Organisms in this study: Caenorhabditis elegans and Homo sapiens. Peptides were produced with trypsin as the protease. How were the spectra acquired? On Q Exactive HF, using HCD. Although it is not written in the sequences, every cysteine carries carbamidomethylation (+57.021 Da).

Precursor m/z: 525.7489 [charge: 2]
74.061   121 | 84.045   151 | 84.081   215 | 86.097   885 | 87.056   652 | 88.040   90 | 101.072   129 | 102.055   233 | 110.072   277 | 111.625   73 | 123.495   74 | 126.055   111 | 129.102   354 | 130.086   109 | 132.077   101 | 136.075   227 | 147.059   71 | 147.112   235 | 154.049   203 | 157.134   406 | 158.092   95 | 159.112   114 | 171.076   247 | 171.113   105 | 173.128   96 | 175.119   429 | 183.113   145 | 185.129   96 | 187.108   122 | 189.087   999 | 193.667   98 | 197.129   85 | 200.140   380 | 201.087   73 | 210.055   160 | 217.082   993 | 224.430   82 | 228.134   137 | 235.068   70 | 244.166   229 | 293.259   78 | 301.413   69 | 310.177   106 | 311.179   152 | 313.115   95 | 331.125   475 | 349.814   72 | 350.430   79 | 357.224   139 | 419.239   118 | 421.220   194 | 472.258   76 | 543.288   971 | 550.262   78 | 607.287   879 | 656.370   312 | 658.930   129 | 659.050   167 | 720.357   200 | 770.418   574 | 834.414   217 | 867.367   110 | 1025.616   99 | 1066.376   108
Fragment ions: 175.119 [y1], 421.220 [y3], 550.262 [y4], 607.287 [y5], 834.414 [y7], 217.082 [b2], 331.125 [b3], 158.092 [y1-NH3], 357.224 [y3-CH4SO], 543.288 [y5-CH4SO], 656.370 [y6-CH4SO], 770.418 [y7-CH4SO], 313.115 [b3-H2O], 189.087 [a2], 84.045 [E-H2O immonium], 86.097 [L/I immonium], 87.056 [N immonium], 102.055 [E immonium]
Likeliest peptide: SENLGEVM[Oxidation]R [very high, 99%]
PTMs: oxidation on M8 | Calculated mass: 1049.4812 Da | Precursor mass error: +2.0 ppm | Intensity explained: 56% | Protein: Transmembrane 9 superfamily member (CELE_ZK858.6, B3WFW5) | Residues: 110-118 | Taxon: Caenorhabditis elegans | Neutral mass: 1049.483 Da